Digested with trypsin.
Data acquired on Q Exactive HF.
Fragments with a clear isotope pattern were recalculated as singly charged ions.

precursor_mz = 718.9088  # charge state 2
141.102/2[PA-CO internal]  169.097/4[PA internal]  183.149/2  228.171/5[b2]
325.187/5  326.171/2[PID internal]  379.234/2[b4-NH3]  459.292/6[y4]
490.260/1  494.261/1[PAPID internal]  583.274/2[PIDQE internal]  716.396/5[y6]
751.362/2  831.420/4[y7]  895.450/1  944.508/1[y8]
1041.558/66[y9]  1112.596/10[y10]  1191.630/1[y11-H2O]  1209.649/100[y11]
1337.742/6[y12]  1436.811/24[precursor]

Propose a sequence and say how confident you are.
{"VKPAPIDQEPSKK": "99%"}

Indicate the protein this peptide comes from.
Serine--tRNA ligase, cytoplasmic (Sars1, P26638), residues 471 to 483.

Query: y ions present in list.
y4, y6, y7, y8, y9, y10, y11 and y12.

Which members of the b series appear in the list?
b2.